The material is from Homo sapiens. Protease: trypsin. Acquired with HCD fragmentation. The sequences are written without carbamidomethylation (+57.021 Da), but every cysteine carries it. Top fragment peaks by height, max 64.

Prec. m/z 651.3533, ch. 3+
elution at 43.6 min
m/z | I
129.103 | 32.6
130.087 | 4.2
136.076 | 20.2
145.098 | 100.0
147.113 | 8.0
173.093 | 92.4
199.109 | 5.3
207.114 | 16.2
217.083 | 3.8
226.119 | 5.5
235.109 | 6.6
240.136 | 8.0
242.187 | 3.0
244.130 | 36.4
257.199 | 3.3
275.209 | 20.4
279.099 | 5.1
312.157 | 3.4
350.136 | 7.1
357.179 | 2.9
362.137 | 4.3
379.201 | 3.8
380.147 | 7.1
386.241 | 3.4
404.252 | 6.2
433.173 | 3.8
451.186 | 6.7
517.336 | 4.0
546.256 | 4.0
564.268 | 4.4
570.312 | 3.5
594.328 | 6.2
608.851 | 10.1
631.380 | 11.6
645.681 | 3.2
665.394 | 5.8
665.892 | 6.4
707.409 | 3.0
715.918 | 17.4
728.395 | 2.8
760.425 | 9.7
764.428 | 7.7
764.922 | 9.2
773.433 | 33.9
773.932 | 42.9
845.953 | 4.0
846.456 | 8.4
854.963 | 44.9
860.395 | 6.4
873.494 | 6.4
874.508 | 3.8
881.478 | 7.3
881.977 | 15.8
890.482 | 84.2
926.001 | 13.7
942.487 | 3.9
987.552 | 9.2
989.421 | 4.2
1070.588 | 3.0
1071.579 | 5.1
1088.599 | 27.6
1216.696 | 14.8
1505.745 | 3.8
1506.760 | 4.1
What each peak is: 145.10: a2+ | 173.09: b2+ | 890.48: y15++ | 854.96: y14++ | 773.93: y13++ isotope | 244.13: b3+ | 773.43: y13++ | 129.10: y1-H2O+ | 1088.60: y9+ | 275.21: y2+ | 136.08: Y immonium | 715.92: y12++ | 207.11: internal AY-CO | 881.98: y15-NH3++ | 1216.70: y10+ | 926.00: y16++ | 631.38: y5+ | 608.85: y10++ | 760.43: y6+ | 987.55: y8+ | 764.92: y13-NH3++ | 846.46: y14-NH3++ | 147.11: y1+ | 764.43: y13-H2O++ | 881.48: y15-H2O++ | 380.15: internal YN(deam)T | 350.14: internal AYN(deam) | 451.19: internal AYN(deam)T | 235.11: internal AY | 665.89: y11++ isotope | 404.25: y3+ | 665.39: y11++ | 226.12: b3-H2O+ | 1071.58: y9-NH3+ | 279.10: internal YN(deam) | 362.14: internal YN(deam)T-H2O | 130.09: y1-NH3+ | 517.34: y4+ | 845.95: y14-H2O++ | 217.08: internal N(deam)T | 570.31: y14+++ | 386.24: y3-H2O+ | 257.20: y2-H2O+ | 645.68: precursor-NH3+++ | 1070.59: y9-H2O+ | 242.19: internal LK | 707.41: y12-NH3++ | 357.18: internal NLE
ID: TAAYN(deam)TLKTNLENLEKK
Match confidence: secure
PTMs: deamidation on N5
Elemental formula: C85H142N22O30
Calculated mass: 1951.0262 Da
Bond coverage: 15 of 16
Organism: Homo sapiens
Observed mass: 1951.038 Da
Order not fixed by the main ion series: N10-L11